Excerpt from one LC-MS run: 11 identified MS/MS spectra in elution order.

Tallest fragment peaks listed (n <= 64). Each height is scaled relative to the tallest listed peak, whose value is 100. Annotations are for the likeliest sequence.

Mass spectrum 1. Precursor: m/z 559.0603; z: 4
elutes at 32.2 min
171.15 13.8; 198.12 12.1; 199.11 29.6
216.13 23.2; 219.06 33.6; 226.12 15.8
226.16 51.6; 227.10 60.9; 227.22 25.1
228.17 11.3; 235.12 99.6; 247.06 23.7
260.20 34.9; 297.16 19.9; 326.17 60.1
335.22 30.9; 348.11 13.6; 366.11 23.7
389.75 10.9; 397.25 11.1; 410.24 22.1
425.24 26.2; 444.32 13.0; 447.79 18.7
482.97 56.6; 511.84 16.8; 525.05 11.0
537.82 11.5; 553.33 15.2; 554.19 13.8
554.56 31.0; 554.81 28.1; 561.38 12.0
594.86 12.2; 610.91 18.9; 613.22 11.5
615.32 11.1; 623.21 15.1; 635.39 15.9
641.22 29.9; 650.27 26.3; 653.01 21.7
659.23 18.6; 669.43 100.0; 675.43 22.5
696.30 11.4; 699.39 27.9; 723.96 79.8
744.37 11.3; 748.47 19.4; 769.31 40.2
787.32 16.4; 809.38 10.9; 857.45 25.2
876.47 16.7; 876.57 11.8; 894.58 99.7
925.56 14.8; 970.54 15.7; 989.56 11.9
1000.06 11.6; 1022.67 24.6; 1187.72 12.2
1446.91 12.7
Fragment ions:
- y2, 260.20
- y4, 444.32
- y6, 669.43
- y6 2+, 335.22
- y8, 894.58
- y8 2+, 447.79
- y9, 1022.67
- y9 2+, 511.84
- y10 2+, 561.38
- y11 2+, 610.91
- y12 2+, 675.43
- y13, 1446.91
- y13 2+, 723.96
- y13 3+, 482.97
- y17 2+, 925.56
- y18 2+, 1000.06
- y19 3+, 699.39
- b2, 235.12
- b6, 659.23
- b7, 787.32
- b3-H2O, 366.11
- b5-H2O, 554.19
- b6-H2O, 641.22
- b7-H2O, 769.31
- precursor-H2O 4+, 554.56
- precursor-NH3 4+, 554.81
- int(PQ-CO), 198.12
- int(PE-CO), 199.11
- int(SK), 216.13
- int(PC[+45.9877]-CO), 219.06
- int(PQ), 226.12
- int(KP), 226.16
- int(PE), 227.10
- int(VK), 228.17
- int(PC[+45.9877]), 247.06
- int(PQA), 297.16
- int(PEV), 326.17
- int(PC[+45.9877]T), 348.11
- int(PQAL), 410.24
- int(PEVV), 425.24
- int(PEVVK), 553.33
- int(PKPQAL), 635.39
- int(PC[+45.9877]TSSK), 650.27
Peptide: HPC[+45.9877]TSSKPEVVKPKPQALLK [0.90]

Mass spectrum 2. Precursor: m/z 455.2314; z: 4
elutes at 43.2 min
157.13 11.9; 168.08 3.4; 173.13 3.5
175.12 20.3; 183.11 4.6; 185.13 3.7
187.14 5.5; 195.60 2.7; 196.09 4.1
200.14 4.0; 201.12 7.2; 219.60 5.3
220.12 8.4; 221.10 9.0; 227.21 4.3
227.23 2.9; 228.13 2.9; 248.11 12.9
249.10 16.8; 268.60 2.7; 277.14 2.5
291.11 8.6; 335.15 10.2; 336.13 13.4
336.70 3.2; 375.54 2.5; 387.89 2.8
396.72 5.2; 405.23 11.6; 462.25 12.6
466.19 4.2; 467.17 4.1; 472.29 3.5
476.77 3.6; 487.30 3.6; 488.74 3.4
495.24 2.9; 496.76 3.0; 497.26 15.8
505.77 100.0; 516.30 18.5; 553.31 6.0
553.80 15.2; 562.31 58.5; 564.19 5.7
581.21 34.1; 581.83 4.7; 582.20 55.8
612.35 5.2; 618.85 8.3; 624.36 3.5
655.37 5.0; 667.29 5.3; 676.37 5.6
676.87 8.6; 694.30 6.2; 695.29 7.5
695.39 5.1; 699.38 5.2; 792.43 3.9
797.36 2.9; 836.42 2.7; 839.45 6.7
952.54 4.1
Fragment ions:
- y1, 175.12
- y4, 516.30
- y5 2+, 336.70
- y6 2+, 405.23
- y7 2+, 462.25
- y8 2+, 505.77
- y9 2+, 562.31
- y10 2+, 618.85
- y11 2+, 676.37
- b2, 249.10
- b3, 336.13
- b4, 467.17
- b5, 582.20
- y5-NH3, 655.37
- y6-NH3, 792.43
- y6-NH3 2+, 396.72
- y8-H2O 2+, 496.76
- y8-NH3 2+, 497.26
- y9-H2O 2+, 553.31
- y9-NH3 2+, 553.80
- b5-H2O, 564.19
- a2, 221.10
- int(LS-CO), 173.13
- int(LS-H2O), 183.11
- int(LS), 201.12
- int(SNHR), 495.24
- y11 2+ isotope, 676.87
Peptide: [-17.0265]-QHSMDILSNHRPLMR [0.90]
Molecular formula: C76H124N26O22S2
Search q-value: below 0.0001
Order not shown by the fragments: Q1-H2, P12-M14

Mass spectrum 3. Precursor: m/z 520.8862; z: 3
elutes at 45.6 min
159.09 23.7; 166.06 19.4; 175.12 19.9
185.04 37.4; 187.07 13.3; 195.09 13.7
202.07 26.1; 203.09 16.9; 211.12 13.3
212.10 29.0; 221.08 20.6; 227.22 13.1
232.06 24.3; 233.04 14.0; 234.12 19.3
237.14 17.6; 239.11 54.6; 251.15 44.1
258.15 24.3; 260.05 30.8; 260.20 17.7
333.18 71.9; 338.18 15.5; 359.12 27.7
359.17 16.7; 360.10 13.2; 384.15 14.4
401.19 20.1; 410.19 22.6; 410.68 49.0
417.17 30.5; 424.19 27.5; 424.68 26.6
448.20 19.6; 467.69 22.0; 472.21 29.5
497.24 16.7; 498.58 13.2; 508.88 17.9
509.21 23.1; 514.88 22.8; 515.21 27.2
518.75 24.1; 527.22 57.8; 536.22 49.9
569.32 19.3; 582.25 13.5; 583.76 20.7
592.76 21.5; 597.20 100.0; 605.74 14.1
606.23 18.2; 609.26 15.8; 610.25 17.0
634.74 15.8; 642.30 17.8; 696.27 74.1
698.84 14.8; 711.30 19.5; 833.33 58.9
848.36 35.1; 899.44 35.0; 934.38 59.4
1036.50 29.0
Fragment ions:
- y3, 333.18
- y4, 448.20
- y5, 597.20
- y6, 696.27
- y7, 833.33
- y7 2+, 417.17
- y8, 934.38
- y8 2+, 467.69
- y9 2+, 536.22
- y10 2+, 592.76
- y11 2+, 642.30
- y2-H2O, 258.15
- y9-H2O 2+, 527.22
- y10-H2O 2+, 583.76
- b2-H2O, 260.05
- b3-H2O, 359.12
- b3-NH3, 360.10
- b4-H2O, 472.21
- b5-H2O, 609.26
- b5-NH3, 610.25
- b6-NH3, 711.30
- b7-NH3, 848.36
- b7-H2O 2+, 424.19
- b7-NH3 2+, 424.68
- b10-H2O 2+, 605.74
- b10-NH3 2+, 606.23
- b11-NH3 2+, 634.74
- precursor-H2O 3+, 514.88
- precursor-NH3 3+, 515.21
- int(GE), 187.07
- int(HT-CO), 211.12
- int(HV), 237.14
- int(HT), 239.11
- int(LH), 251.15
- int(THV), 338.18
Peptide: QC[+45.9877]VLHTHVC[+45.9877]DGEK [0.90]

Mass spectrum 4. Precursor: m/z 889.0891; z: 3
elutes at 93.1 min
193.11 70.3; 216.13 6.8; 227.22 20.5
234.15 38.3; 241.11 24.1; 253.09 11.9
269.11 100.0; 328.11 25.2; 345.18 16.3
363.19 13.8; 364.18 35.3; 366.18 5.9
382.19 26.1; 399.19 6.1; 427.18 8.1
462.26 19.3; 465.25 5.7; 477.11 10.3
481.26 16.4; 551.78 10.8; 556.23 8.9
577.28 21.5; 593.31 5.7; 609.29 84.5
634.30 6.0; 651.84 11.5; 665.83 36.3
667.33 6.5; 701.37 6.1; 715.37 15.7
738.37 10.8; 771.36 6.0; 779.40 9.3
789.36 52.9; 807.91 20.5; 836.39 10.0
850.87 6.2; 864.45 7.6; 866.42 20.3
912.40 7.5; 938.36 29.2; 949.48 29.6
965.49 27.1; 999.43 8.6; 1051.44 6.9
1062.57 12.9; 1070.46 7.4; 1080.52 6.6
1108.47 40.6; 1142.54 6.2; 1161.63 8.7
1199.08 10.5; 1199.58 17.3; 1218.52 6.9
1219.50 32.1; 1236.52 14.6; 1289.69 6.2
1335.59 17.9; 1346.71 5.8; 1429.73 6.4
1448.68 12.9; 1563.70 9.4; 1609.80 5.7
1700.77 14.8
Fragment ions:
- y2, 234.15
- y3, 363.19
- y4, 462.26
- y5, 577.28
- y7, 789.36
- y8, 938.36
- y9, 1051.44
- y10, 1108.47
- y11, 1236.52
- y12, 1335.59
- y13, 1448.68
- y14, 1563.70
- y15, 1700.77
- y21 2+, 1142.54
- y22 2+, 1199.08
- b2, 269.11
- b3, 382.19
- b4, 481.26
- b6, 667.33
- b7, 738.37
- b8, 866.42
- b9, 965.49
- b10 2+, 551.78
- b11 2+, 609.29
- b12 2+, 665.83
- b13, 1429.73
- b13 2+, 715.37
- b14 2+, 779.40
- b15 2+, 807.91
- b16 2+, 864.45
- y2-H2O, 216.13
- y3-H2O, 345.18
- y7-H2O, 771.36
- y11-H2O, 1218.52
- y11-NH3, 1219.50
- b3-H2O, 364.18
- a2, 241.11
- int(HD), 253.09
- int(PDD), 328.11
- int(HDL), 366.18
- int(PDDV), 427.18
- int(VHDL), 465.25
- int(C[+45.9877]PDD), 477.11
- int(PDDVE), 556.23
- y22 2+ isotope, 1199.58
Peptide: HMLVEGAQVHDLVQGLC[+45.9877]PDDVESK [0.90]

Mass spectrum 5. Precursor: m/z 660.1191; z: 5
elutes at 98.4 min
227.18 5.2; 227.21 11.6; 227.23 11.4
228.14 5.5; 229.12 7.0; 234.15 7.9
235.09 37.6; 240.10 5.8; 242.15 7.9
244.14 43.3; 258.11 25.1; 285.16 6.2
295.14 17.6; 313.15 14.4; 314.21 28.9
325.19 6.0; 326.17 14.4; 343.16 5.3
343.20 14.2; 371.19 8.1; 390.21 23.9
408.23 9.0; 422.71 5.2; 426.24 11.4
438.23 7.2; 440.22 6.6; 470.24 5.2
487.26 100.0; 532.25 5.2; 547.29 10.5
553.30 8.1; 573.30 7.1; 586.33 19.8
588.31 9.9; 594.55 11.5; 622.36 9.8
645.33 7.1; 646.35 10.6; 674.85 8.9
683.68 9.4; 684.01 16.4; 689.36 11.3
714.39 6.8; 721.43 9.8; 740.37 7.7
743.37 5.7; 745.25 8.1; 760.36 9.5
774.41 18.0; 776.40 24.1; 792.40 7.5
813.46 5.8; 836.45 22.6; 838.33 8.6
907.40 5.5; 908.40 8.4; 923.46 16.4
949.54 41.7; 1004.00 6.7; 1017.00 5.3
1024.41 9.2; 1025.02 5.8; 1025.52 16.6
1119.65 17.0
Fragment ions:
- y4, 390.21
- y5, 487.26
- y5 2+, 244.14
- y6, 588.31
- y7, 689.36
- y8, 776.40
- y9, 923.46
- y14 2+, 674.85
- b3, 314.21
- y5-NH3, 470.24
- int(TPGG), 313.15
- int(TQL-H2O), 325.19
- int(IND), 343.16
- int(TQL), 343.20
- int(PGGTL), 426.24
- int(PGGTLF), 573.30
Peptide: TVLINDSTQLPHDYC[+45.9877]TTPGGTLFSTTPGGTR [0.90]

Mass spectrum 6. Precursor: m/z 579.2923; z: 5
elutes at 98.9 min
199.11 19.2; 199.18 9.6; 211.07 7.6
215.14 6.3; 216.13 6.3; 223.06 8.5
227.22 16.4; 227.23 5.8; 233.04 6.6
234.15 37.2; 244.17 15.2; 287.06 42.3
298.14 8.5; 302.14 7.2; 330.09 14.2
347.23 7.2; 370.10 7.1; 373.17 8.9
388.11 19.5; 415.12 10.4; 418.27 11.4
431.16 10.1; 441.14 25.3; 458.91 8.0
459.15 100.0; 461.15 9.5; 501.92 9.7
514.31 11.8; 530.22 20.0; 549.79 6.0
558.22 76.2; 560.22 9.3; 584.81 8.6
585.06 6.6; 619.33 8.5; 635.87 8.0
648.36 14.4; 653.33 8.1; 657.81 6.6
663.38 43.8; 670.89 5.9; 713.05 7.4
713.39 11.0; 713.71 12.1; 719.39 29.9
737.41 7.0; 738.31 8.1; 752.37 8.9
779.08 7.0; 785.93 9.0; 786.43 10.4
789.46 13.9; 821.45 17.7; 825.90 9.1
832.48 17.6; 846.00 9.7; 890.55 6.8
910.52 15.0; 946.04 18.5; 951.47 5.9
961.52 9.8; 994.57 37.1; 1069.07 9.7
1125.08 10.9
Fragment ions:
- y2, 234.15
- y3, 347.23
- y4, 418.27
- y6, 648.36
- y7, 719.39
- y8, 832.48
- y9, 961.52
- y10 2+, 549.79
- y14 2+, 789.46
- y15 2+, 846.00
- y16 2+, 910.52
- y17 2+, 946.04
- y18 2+, 994.57
- y18 3+, 663.38
- y19 2+, 1069.07
- y19 3+, 713.05
- y21 3+, 779.08
- b2, 287.06
- b3, 388.11
- b4, 459.15
- b5, 558.22
- y2-H2O, 216.13
- b3-H2O, 370.10
- b4-H2O, 441.14
- b7-H2O, 738.31
- a4, 431.16
- a5, 530.22
- int(PT), 199.11
- int(PAE), 298.14
- int(ATE), 302.14
- int(ATEA), 373.17
- y19 3+ isotope, 713.39
Peptide: HC[+45.9877]TAVPTC[+45.9877]PAELLRPIHEIATEAISK [0.90]

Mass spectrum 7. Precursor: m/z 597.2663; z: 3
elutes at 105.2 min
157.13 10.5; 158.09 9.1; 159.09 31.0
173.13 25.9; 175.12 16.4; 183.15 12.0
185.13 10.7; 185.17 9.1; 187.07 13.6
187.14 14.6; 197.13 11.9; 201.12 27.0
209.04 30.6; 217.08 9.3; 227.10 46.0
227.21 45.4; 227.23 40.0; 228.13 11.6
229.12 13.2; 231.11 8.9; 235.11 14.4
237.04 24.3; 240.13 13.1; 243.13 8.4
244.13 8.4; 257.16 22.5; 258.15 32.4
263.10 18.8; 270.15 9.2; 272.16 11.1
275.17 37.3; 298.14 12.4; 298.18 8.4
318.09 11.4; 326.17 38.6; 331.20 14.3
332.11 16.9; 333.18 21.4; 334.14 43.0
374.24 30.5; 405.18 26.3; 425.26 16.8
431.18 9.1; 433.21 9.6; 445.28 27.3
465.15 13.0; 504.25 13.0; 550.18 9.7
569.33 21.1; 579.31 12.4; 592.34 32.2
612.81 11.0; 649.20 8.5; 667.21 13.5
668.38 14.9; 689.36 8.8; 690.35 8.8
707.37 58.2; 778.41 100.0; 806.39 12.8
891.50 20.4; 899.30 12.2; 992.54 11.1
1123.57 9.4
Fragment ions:
- y2, 275.17
- y3, 374.24
- y4, 445.28
- y5, 592.34
- y6, 707.37
- y7, 778.41
- y8, 891.50
- y9, 992.54
- b2, 237.04
- b4, 465.15
- b6, 667.21
- b8, 899.30
- y2-H2O, 257.16
- y2-NH3, 258.15
- y6-H2O, 689.36
- y6-NH3, 690.35
- b3-H2O, 332.11
- b6-H2O, 649.20
- a2, 209.04
- int(DSD), 318.09
- int(ADF), 334.14
- int(ADFA), 405.18
- int(LDSD), 431.18
- int(DFAV), 433.21
Peptide: C[+45.9877]SLDSDMTLADFAVQK [0.90]

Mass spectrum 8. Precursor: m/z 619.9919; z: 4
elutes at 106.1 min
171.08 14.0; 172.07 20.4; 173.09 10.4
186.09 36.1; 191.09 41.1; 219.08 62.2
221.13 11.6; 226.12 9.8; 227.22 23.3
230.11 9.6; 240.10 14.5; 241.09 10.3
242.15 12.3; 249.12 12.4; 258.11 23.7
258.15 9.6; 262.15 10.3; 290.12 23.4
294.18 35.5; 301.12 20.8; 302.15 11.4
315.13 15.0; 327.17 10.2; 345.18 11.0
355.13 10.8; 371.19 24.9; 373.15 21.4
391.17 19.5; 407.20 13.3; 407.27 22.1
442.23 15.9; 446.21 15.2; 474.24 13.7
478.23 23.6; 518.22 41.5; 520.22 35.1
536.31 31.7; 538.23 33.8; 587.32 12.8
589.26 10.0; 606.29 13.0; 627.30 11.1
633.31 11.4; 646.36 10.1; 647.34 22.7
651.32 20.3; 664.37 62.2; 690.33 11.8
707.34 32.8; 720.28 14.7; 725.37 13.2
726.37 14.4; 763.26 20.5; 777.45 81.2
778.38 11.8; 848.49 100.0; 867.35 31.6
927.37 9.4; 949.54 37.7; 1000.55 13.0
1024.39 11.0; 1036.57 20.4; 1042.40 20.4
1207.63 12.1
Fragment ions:
- y3, 407.20
- y4, 478.23
- y5, 606.29
- y6, 707.34
- y7, 778.38
- y8, 927.37
- y9, 1042.40
- b2, 186.09
- b3, 301.12
- b7, 763.26
- y2-H2O, 258.15
- y5-NH3, 589.26
- y9-H2O, 1024.39
Peptide: NADMSEDMQQDAVDC[+45.9877]ATQAMEK [0.90]

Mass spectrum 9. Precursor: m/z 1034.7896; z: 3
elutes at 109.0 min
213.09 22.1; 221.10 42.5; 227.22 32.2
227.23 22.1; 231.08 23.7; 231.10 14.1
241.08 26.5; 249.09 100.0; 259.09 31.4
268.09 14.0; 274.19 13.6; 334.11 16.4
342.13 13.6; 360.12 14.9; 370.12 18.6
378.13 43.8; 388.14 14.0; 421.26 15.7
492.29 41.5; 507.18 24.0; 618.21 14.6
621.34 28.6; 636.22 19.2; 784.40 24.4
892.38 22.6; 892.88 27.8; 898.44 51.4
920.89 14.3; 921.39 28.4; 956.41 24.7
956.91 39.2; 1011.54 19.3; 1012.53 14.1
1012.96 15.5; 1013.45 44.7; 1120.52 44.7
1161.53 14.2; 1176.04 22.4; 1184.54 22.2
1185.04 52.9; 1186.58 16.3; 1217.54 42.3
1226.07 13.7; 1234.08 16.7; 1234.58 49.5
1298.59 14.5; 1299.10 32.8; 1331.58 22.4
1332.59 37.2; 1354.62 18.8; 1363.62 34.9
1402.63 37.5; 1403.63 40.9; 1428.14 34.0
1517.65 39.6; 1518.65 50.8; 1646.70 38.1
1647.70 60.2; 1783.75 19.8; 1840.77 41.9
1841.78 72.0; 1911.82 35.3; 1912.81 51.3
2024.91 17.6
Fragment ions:
- y2, 274.19
- y3, 421.26
- y4, 492.29
- y5, 621.34
- y6, 784.40
- y7, 898.44
- y8, 1011.54
- y10, 1217.54
- y11, 1331.58
- y12, 1402.63
- y13, 1517.65
- y14, 1646.70
- y15, 1783.75
- y15 2+, 892.38
- y16, 1840.77
- y16 2+, 920.89
- y17, 1911.82
- y17 2+, 956.41
- y18, 2024.91
- y18 2+, 1012.96
- y21 2+, 1184.54
- y22 2+, 1234.08
- y23 2+, 1298.59
- b2, 249.09
- b3, 378.13
- b4, 507.18
- b5, 636.22
- y21-NH3 2+, 1176.04
- y24-NH3 2+, 1354.62
- b2-H2O, 231.08
- b3-H2O, 360.12
- b5-H2O, 618.21
- a2, 221.10
- precursor-CH4SO 3+, 1013.45
- int(TE-H2O), 213.09
- int(TE), 231.10
- int(EE-H2O), 241.08
- int(EE), 259.09
- int(EEE-H2O), 370.12
- int(EEE), 388.14
- y15 2+ isotope, 892.88
- y16 2+ isotope, 921.39
- y17 2+ isotope, 956.91
- y21 2+ isotope, 1185.04
- y23 2+ isotope, 1299.10
- y12 isotope, 1403.63
- y13 isotope, 1518.65
- y14 isotope, 1647.70
- y16 isotope, 1841.78
- y17 isotope, 1912.81
Peptide: M[+15.9949]TEEEVETLLAGHEDANGC[+45.9877]INYEAFVR [0.90]

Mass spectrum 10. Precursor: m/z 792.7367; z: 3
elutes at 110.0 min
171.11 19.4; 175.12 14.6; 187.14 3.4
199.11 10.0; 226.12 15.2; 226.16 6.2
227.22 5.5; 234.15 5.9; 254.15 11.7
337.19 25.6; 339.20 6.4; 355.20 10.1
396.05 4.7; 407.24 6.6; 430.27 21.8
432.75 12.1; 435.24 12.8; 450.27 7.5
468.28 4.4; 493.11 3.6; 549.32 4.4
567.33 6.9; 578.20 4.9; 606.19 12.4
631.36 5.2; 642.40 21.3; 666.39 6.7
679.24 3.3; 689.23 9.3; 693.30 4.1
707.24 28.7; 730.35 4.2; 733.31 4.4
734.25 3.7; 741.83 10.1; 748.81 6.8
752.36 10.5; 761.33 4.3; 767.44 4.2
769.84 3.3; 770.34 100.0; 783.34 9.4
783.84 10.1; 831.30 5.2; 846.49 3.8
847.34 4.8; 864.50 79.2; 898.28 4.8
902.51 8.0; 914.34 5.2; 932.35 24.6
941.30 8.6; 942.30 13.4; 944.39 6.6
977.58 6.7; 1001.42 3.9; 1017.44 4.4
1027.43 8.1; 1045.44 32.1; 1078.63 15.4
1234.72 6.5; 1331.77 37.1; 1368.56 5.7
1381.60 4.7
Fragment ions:
- y2, 234.15
- y4, 430.27
- y5, 567.33
- y7, 767.44
- y8, 864.50
- y8 2+, 432.75
- y9, 977.58
- y10, 1078.63
- y12, 1234.72
- y13, 1331.77
- y13 2+, 666.39
- b2, 199.11
- b6, 707.24
- b8, 932.35
- b9, 1045.44
- y5-H2O, 549.32
- y8-H2O, 846.49
- b6-H2O, 689.23
- b8-H2O, 914.34
- b9-H2O, 1027.43
- b13-H2O, 1381.60
- a2, 171.11
- a6, 679.24
- a9, 1017.44
- int(PQ), 226.12
- int(PGV), 254.15
- int(LPQ), 339.20
- int(PGVT), 355.20
- int(PC[+45.9877]C[+45.9877]), 396.05
- int(PSLH), 435.24
- int(PGVTI), 468.28
- int(PPC[+45.9877]C[+45.9877]), 493.11
- int(PPC[+45.9877]C[+45.9877]L), 606.19
- int(PSLHPV), 631.36
- int(PC[+45.9877]C[+45.9877]LPQ), 734.25
Peptide: TPPC[+45.9877]C[+45.9877]LPQIPGVTIPSLHPVSK [0.90]

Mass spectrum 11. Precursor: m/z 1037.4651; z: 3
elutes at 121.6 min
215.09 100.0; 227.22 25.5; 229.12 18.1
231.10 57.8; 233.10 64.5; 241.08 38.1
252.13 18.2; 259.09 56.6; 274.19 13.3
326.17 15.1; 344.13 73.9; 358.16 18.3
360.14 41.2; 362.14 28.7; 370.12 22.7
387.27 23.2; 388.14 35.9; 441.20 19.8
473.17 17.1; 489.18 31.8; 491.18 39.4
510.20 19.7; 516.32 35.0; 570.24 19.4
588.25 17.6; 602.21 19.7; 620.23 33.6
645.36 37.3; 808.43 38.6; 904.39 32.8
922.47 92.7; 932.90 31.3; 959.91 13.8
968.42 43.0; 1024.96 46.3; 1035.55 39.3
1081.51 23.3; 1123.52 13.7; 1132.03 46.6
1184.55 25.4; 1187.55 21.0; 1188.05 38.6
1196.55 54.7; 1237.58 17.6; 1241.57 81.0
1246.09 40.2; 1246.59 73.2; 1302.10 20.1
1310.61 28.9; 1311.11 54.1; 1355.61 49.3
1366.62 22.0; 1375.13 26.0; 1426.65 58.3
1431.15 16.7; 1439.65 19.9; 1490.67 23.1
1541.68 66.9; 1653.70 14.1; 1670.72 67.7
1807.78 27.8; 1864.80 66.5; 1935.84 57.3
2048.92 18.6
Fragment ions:
- y2, 274.19
- y3, 387.27
- y4, 516.32
- y5, 645.36
- y6, 808.43
- y7, 922.47
- y8, 1035.55
- y9, 1184.55
- y10, 1241.57
- y11, 1355.61
- y12, 1426.65
- y13, 1541.68
- y14, 1670.72
- y15, 1807.78
- y15 2+, 904.39
- y16, 1864.80
- y16 2+, 932.90
- y17, 1935.84
- y17 2+, 968.42
- y18, 2048.92
- y18 2+, 1024.96
- y19 2+, 1081.51
- y20 2+, 1132.03
- y21 2+, 1196.55
- y22 2+, 1246.09
- y23 2+, 1310.61
- y24 2+, 1375.13
- y25 2+, 1439.65
- b2, 233.10
- b3, 362.14
- b4, 491.18
- b5, 620.23
- b11, 1246.59
- y14-NH3, 1653.70
- y17-NH3 2+, 959.91
- y20-NH3 2+, 1123.52
- y21-H2O 2+, 1187.55
- y21-NH3 2+, 1188.05
- y22-NH3 2+, 1237.58
- y23-NH3 2+, 1302.10
- y24-NH3 2+, 1366.62
- y25-NH3 2+, 1431.15
- b2-H2O, 215.09
- b3-H2O, 344.13
- b4-H2O, 473.17
- b5-H2O, 602.21
- int(EV), 229.12
- int(TE), 231.10
- int(EE-H2O), 241.08
- int(EE), 259.09
- int(EEV), 358.16
- int(TEE), 360.14
- int(EEE-H2O), 370.12
- int(EEE), 388.14
- int(TEEE), 489.18
- y23 2+ isotope, 1311.11
Peptide: MTEEEVETLLAGHEDANGC[+45.9877]INYEELVR [0.90]

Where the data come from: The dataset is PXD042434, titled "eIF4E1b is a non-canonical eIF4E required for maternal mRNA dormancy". organism=Danio rerio. Proteolysis was carried out with trypsin. MS2 fragmentation method: HCD.